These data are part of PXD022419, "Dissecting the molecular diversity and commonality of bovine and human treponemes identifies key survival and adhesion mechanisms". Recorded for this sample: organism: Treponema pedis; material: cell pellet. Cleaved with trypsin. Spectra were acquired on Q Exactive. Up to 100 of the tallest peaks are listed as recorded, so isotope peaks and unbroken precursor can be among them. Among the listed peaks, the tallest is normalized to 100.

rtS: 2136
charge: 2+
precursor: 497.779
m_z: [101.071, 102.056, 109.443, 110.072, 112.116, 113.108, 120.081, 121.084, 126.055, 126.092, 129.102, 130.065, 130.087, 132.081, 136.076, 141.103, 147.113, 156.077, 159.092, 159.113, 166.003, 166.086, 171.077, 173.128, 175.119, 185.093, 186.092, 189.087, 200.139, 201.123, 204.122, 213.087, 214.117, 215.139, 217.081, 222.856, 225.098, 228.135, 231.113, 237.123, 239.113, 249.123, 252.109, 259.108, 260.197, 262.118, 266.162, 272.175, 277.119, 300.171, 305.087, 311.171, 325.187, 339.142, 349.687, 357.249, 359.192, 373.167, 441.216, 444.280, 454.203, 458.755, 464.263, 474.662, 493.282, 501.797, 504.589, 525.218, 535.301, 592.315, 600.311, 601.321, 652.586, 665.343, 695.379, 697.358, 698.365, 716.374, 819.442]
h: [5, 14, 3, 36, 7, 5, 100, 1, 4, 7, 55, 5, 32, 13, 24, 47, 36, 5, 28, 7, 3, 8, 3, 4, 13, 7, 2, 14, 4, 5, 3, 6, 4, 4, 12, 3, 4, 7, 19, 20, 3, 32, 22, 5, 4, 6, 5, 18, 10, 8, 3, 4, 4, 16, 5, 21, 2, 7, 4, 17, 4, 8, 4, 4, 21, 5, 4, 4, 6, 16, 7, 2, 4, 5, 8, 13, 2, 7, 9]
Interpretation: LWNHSPLK, very likely
Molecular formula: C47H71N13O11 | Calculated mass: 993.5396 Da | Intensity explained: 31% | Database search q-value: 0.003 | From protein: Peptidase S9 prolyl oligopeptidase (TPE_0725, S6A342) | Protein positions: 571-578 | Measured neutral mass: 993.543 Da | Residues whose order the peaks leave open: L1-W2, N3-H4
Peaks accounted for:
- 129.10: y_1-H2O
- 147.11: y_1
- 110.07: immonium H
- 130.09: y_1-NH3
- 159.09: immonium W
- 357.25: y_3
- 272.18: a_2
- 444.28: y_4
- 339.14: internal-NHS
- 695.38: y_6
- 300.17: b_2
- 525.22: internal-WNHS
- 260.20: y_2